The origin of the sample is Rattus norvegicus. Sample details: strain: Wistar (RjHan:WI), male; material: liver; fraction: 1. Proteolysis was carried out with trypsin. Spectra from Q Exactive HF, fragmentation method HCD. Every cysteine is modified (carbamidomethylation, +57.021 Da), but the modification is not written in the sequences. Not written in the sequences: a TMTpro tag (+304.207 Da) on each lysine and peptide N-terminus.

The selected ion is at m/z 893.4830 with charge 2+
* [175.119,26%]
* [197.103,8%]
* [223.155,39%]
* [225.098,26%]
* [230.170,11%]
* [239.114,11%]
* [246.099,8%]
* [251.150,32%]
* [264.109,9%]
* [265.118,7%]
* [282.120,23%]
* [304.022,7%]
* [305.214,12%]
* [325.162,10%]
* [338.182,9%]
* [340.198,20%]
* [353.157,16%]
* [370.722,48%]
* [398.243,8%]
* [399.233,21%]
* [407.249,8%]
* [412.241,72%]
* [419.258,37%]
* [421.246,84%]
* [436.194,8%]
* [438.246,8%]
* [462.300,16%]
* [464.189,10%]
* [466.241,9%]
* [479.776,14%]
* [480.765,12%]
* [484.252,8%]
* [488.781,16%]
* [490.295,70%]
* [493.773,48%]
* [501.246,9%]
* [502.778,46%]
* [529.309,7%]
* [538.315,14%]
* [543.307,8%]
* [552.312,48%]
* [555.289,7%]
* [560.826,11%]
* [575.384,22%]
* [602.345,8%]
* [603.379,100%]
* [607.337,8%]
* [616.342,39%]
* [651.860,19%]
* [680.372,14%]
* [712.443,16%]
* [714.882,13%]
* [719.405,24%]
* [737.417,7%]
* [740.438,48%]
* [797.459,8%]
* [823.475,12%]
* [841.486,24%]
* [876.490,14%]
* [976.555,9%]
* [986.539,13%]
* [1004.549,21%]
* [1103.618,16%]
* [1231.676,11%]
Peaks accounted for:
m/z 340.20: y3
m/z 484.25: y5
m/z 555.29: y6
m/z 419.26: b1
m/z 490.30: b2
m/z 603.38: b3
m/z 740.44: b4
m/z 841.49: b5
m/z 1004.55: b6
m/z 1103.62: b7
m/z 552.31: b7^2+
m/z 1231.68: b8
m/z 616.34: b8^2+
m/z 651.86: b9^2+
m/z 680.37: b10^2+
m/z 466.24: y5-H2O
m/z 823.48: b5-H2O
m/z 986.54: b6-H2O
m/z 543.31: b7-H2O^2+
m/z 607.34: b8-H2O^2+
m/z 714.88: b11-H2O^2+
m/z 462.30: a2
m/z 575.38: a3
m/z 712.44: a4
m/z 976.56: a6
m/z 197.10: int SH-CO
m/z 223.16: int IH-CO
m/z 225.10: int SH
m/z 239.11: int HT
m/z 251.15: int IH
m/z 264.11: int GSH-H2O
m/z 265.12: int TY
m/z 282.12: int GSH
m/z 338.18: int SHI
m/z 353.16: int AGSH
m/z 501.25: int HTYV
m/z 305.21: tag ion
Sequence: NAIHTYVQAGSHIA, 99%
Chemical formula: C73[13C]7H125N21[15N]2O23 | Theoretical neutral mass: 1784.9494 Da | Precursor error: +1.1 ppm | Share of listed intensity explained: 59% | Bond coverage: 11 of 13 | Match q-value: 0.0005 | Source protein: Catalase (Cat, P04762) | Precursor neutral mass: 1784.951 Da | Termini: one end was not made by the enzyme | Order not fixed by the main ion series: H12-A14